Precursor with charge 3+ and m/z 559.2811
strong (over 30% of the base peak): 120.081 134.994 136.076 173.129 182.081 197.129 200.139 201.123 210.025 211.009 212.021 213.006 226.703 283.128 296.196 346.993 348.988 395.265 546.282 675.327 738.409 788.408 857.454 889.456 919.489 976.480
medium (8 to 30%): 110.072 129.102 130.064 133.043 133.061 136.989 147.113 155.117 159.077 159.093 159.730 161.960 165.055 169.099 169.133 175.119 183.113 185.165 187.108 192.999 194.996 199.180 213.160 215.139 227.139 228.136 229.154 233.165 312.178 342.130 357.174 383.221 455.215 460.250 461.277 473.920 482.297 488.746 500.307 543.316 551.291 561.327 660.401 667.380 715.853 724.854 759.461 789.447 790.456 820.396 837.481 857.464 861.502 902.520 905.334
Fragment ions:
mz,ion
110.072,immonium H
136.076,immonium Y
175.119,y1
200.139,a2
228.136,b2
312.178,y2
357.174,b3
383.221,y3
488.746,y8²⁺
546.282,y4
675.327,y5
715.853,y12-H2O²⁺
724.854,y12²⁺
788.408,y6
889.456,y7
976.480,y8
Possible peptides:
* NLEETLSTLEYAHR (99%)
PTMs: none | Theoretical neutral mass: 1674.8213 Da | Backbone bonds with an ion: 10 of 13 | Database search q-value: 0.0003 | From protein: Kinesin-like protein KIF11 (KIF11, P52732) | Residues: 342-355 | Organism: Homo sapiens | Residues whose order the peaks leave open: N1-L2, E4-L6

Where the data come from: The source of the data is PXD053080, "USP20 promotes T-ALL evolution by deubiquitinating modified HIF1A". The sample derives from Homo sapiens. Digestion was done with trypsin. MS/MS acquired on Orbitrap Exploris 480. Fragment peaks have been charge-reduced to 1+ wherever their charge could be determined.